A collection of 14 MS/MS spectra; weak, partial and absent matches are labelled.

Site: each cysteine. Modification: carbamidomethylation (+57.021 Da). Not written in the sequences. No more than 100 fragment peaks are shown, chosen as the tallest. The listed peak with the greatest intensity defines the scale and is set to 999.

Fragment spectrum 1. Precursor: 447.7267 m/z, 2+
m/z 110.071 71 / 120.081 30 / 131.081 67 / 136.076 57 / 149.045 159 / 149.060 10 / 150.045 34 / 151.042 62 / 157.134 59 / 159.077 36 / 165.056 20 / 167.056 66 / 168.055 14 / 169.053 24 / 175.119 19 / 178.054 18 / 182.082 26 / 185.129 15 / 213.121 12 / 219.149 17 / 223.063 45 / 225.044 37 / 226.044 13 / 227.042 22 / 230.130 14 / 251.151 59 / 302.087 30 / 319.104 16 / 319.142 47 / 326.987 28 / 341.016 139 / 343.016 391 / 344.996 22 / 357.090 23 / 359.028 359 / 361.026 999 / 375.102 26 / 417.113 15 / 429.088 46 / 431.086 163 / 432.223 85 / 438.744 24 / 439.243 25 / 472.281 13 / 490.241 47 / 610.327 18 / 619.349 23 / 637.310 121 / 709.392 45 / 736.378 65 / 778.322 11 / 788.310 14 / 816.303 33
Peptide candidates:
- SAVFWER | 55%
- something unlisted | 45%
Peak labels: 637.310 y4, 131.081 a2, 736.378 y5, 490.241 y3, 159.077 b2, 120.081 imm F, 175.119 y1

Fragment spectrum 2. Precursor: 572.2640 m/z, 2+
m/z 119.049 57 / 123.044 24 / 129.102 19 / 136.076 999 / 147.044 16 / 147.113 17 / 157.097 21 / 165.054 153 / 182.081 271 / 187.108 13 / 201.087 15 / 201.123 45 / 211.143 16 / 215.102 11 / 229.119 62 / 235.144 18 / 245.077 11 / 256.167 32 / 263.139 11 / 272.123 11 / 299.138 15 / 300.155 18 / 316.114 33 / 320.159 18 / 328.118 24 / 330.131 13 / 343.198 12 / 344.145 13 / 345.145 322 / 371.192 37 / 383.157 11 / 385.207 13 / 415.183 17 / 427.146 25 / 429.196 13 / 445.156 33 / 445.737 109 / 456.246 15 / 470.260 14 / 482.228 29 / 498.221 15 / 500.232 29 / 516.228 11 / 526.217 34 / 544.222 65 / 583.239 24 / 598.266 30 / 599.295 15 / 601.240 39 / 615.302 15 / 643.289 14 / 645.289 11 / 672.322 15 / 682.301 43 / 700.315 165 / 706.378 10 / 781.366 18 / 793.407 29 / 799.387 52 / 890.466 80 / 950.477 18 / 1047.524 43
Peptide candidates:
- VEAEDVGVYY | 99%
Peak labels: 136.076 imm Y, 345.145 y2, 182.081 y1, 700.315 b7, 544.222 b5, 229.119 b2, 799.387 b8, 201.123 a2, 682.301 b7-H2O, 371.192 internal-DVGV, 526.217 b5-H2O, 445.156 internal-EAED, 316.114 internal-AED, 256.167 internal-VGV, 157.097 internal-VG, 129.102 internal-VG-CO, 235.144 internal-VY-CO, 300.155 b3, 320.159 internal-GVY, 781.366 b8-H2O, 415.183 internal-AEDV, 672.322 a7, 615.302 a6, 201.087 internal-EA, 643.289 b6, 429.196 b4, 330.131 internal-EAE, 344.145 internal-EDV, 187.108 internal-DV-CO, 215.102 internal-DV, 272.123 internal-DVG, 516.228 a5, 263.139 internal-VY, 245.077 internal-ED

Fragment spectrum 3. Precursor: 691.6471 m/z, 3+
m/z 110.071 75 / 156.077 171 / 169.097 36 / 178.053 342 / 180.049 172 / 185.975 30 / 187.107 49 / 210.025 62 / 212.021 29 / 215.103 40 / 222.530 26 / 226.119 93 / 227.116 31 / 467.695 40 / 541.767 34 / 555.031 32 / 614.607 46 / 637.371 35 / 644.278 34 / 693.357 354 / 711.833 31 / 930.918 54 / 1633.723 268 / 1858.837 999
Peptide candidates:
- VDPQGQCPEHGACPSLLAH | 85%
- something unlisted | 15%
Peak labels: 1858.837 y17, 1633.723 y15, 156.077 y1, 226.119 internal-PQ, 110.071 imm H, 187.107 a2, 215.103 b2, 637.371 y6, 227.116 y2

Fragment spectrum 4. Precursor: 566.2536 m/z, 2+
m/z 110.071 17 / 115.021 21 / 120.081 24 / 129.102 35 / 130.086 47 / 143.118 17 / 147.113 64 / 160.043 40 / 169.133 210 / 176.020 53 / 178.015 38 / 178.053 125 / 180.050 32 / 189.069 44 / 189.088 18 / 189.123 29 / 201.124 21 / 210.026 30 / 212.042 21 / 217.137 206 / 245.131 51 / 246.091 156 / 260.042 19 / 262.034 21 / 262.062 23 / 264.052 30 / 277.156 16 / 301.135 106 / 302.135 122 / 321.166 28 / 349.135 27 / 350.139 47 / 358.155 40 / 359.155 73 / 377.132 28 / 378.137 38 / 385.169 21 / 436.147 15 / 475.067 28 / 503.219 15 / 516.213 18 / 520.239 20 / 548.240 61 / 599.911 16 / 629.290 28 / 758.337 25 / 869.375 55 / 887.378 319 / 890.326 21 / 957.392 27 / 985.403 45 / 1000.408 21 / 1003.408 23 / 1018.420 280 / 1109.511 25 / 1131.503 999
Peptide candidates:
- LMEEIMSEK and a sodium ion in place of a proton (+21.982 Da), position not fixed by the fragments | 90%
Peak labels: 1131.503 p, 887.378 y7, 1018.420 y8, 217.137 a2, 147.113 y1, 869.375 y7-H2O, 245.131 b2, 130.086 y1-NH3, 985.403 b8, 129.102 y1-H2O, 629.290 y5, 758.337 y6, 1000.408 y8-H2O, 385.169 y3, 516.213 y4, 503.219 b4

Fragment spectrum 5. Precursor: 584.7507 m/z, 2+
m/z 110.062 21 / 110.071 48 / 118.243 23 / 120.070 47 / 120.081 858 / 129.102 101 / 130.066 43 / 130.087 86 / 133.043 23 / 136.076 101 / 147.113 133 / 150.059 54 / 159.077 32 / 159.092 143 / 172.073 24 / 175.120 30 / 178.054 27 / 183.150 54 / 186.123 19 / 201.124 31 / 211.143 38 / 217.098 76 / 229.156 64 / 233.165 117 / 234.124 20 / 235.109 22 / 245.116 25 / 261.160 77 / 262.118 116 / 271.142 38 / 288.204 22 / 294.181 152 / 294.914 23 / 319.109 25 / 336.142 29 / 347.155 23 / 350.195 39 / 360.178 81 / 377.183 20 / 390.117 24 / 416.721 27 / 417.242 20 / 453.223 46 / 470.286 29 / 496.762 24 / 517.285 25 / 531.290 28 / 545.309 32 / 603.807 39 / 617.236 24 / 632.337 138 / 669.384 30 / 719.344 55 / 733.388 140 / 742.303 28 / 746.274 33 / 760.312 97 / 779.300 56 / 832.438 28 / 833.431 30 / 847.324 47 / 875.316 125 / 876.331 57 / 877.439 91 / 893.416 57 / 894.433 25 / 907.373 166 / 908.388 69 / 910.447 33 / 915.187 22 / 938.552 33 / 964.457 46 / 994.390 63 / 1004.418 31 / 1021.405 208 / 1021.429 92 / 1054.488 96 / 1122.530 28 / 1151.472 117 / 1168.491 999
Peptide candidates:
- FNFGEEEFK, carrying a sodium ion in place of a proton (+21.982 Da) at an undetermined site | 90%
Peak labels: 1168.491 p, 120.081 imm F, 907.373 y7, 294.181 y2, 147.113 y1, 875.316 b7, 262.118 b2, 129.102 y1-H2O, 760.312 y6, 1021.429 y8, 130.087 y1-NH3, 847.324 a7, 746.274 b6, 742.303 y6-H2O, 617.236 b5, 234.124 a2

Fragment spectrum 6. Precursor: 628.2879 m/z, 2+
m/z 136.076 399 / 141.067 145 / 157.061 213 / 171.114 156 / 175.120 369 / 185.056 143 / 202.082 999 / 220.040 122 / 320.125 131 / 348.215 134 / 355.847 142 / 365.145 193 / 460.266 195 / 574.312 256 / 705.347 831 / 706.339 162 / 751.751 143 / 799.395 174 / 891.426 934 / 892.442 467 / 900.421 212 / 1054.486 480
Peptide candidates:
- SNYWMNWVR | 99%
Peak labels: 202.082 b2, 891.426 y6, 705.347 y5, 1054.486 y7, 136.076 imm Y, 175.120 y1, 574.312 y4, 460.266 y3, 365.145 b3, 185.056 b2-NH3

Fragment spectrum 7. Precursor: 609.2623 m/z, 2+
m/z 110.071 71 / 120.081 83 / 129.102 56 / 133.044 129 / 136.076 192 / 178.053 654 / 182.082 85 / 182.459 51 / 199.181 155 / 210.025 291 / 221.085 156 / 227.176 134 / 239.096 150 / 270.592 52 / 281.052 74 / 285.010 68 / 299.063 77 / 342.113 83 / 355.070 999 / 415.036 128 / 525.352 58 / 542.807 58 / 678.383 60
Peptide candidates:
- LIMSDTGGTCY | 75%
- something unlisted | 25%
Peak labels: 136.076 imm Y, 199.181 a2, 227.176 b2, 133.044 imm C(cam), 182.082 y1, 342.113 y2

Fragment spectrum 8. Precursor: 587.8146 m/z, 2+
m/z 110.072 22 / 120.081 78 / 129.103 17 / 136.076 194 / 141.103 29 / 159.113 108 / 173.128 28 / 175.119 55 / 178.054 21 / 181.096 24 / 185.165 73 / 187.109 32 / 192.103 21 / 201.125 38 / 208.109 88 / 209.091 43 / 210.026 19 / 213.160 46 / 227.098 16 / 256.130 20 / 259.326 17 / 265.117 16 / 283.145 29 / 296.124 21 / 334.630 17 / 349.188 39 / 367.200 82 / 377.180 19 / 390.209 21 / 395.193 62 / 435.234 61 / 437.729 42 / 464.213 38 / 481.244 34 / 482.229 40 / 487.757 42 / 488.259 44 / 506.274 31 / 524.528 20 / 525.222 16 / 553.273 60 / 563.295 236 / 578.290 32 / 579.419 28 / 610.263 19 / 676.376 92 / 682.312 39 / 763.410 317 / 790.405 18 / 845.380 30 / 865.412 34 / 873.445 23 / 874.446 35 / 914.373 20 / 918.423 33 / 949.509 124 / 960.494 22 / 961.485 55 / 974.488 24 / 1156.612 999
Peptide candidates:
- QPSVSLGAPYR | 99%
Peak labels: 763.410 y7, 563.295 y5, 136.076 imm Y, 949.509 y9, 676.376 y6, 208.109 b2-H2O, 395.193 b4-NH3, 435.234 y3, 175.119 y1, 488.259 y4-H2O, 209.091 b2-NH3, 482.229 b5-NH3, 481.244 b5-H2O, 506.274 y4, 296.124 b3-NH3

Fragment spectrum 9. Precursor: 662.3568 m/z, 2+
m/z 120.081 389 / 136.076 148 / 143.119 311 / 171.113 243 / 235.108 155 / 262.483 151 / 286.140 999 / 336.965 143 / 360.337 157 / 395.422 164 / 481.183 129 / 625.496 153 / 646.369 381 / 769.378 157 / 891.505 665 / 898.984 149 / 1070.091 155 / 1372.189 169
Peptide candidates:
- GLDFPAIQHVIN | 75%
- something unlisted | 25%
Peak labels: 286.140 b3, 891.505 y8, 120.081 imm F, 646.369 internal-PAIQHV, 143.119 a2, 171.113 b2

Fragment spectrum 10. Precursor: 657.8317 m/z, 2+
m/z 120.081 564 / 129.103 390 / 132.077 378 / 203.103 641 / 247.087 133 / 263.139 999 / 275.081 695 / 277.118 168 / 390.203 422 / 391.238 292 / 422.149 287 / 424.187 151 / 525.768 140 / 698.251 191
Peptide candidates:
- NCFFEIIKPF | 99%
Peak labels: 263.139 y2, 275.081 b2, 120.081 imm F, 390.203 internal-FEI, 391.238 y3, 422.149 b3, 698.251 b5, 277.118 internal-FE, 424.187 internal-FFE, 247.087 a2

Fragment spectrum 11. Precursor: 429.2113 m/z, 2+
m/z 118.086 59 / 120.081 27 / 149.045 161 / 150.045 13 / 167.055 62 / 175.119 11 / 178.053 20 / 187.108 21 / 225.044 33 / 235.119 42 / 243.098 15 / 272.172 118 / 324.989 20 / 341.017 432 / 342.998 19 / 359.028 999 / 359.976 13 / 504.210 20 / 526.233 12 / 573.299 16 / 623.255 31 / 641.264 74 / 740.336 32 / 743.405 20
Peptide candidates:
- HPGSFDVV | 80%
- something unlisted | 20%
Peak labels: 641.264 b6, 118.086 y1, 235.119 b2, 740.336 b7, 623.255 b6-H2O, 120.081 imm F

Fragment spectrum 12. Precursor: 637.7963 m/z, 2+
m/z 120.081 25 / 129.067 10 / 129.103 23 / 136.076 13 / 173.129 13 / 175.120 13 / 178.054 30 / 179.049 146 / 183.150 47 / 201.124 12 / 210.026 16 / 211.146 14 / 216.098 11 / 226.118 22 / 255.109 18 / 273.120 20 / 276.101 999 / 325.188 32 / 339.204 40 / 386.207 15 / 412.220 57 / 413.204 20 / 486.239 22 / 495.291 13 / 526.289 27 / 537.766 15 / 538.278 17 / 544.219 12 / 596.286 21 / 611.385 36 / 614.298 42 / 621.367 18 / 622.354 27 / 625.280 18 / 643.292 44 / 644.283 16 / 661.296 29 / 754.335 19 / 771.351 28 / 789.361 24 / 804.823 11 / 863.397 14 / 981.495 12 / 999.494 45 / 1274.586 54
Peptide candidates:
- GSQMGTVQPIPC | 85%
- something unlisted | 15%
Peak labels: 276.101 y2, 179.049 y1, 1274.586 p, 183.150 internal-PI-CO, 999.494 b10, 643.292 b7-H2O, 614.298 y5, 339.204 internal-QPI, 325.188 internal-VQP, 661.296 b7, 771.351 b8-H2O, 789.361 b8, 226.118 internal-QP, 486.239 y4, 273.120 b3, 255.109 b3-H2O, 386.207 internal-GTVQ, 211.146 internal-PI, 173.129 internal-TV-CO, 201.124 internal-TV, 544.219 b6-H2O, 216.098 internal-SQ

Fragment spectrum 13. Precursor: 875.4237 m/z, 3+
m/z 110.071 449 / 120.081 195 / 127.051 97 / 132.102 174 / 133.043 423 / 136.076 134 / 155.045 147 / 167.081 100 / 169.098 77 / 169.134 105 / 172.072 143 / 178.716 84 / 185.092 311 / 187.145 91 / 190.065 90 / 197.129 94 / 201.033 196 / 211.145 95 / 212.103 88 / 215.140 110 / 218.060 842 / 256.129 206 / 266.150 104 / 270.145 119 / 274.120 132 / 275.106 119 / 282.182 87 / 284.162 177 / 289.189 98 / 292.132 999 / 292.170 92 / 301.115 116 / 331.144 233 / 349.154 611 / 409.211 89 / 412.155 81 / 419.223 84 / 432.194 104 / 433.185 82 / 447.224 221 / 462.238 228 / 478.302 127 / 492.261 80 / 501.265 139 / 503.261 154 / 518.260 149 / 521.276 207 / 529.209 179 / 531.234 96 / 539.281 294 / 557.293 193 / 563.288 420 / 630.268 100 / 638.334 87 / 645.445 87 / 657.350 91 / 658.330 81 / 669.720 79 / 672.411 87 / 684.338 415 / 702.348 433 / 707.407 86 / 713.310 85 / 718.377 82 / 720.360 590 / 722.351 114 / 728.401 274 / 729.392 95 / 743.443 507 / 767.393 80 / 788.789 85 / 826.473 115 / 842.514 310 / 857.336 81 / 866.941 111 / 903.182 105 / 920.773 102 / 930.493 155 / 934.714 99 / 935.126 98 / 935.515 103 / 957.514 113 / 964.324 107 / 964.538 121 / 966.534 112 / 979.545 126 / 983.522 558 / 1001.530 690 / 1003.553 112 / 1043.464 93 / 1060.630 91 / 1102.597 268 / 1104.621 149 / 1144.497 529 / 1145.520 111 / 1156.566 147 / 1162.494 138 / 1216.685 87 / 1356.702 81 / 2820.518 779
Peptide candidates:
- TTAPSVYPLAPVCGDTTGSSVTLGCL | 90%
Peak labels: 292.132 y2, 1001.530 b10, 349.154 y3, 720.360 b7, 983.522 b10-H2O, 702.348 b7-H2O, 133.043 imm C(cam), 563.288 y5, 185.092 b2-H2O, 539.281 b6-H2O, 331.144 y3-H2O, 462.238 y4, 447.224 internal-PSVY, 256.129 b3-H2O, 557.293 b6, 529.209 internal-PVCGD, 284.162 internal-PSV, 132.102 y1, 930.493 b9, 136.076 imm Y, 274.120 y2-H2O, 478.302 internal-PLAPV, 270.145 internal-TAP, 432.194 internal-TLGC, 266.150 internal-PSV-H2O, 638.334 internal-PLAPVC, 282.182 internal-PLA

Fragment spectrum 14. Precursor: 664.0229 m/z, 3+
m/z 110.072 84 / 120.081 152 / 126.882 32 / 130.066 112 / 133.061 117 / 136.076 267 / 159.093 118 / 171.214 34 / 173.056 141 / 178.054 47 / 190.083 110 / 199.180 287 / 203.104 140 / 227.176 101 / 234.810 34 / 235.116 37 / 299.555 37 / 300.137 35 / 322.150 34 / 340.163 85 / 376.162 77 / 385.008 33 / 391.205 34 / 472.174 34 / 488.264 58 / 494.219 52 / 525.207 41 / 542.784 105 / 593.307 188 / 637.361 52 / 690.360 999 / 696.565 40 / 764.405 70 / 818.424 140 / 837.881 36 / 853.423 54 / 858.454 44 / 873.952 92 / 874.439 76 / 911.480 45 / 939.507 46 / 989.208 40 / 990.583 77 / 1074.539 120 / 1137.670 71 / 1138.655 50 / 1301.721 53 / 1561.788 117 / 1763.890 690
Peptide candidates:
- LLQGRPPLDFYPPGVHPS | 90%
Peak labels: 690.360 y7, 1763.890 y16, 199.180 a2, 136.076 imm Y, 593.307 y6, 120.081 imm F, 203.104 y2, 818.424 y15^2, 1561.788 y14-NH3, 227.176 b2, 340.163 y3, 110.072 imm H, 990.583 b9, 488.264 internal-PPGVH, 853.423 y8, 322.150 y3-H2O

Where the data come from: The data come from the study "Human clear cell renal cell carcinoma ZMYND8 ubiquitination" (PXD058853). This one is from Homo sapiens. Proteins were digested with trypsin. For these measurements the instrument was LTQ Orbitrap Elite. Fragment m/z values are singly charged equivalents where a charge could be assigned, and as recorded otherwise.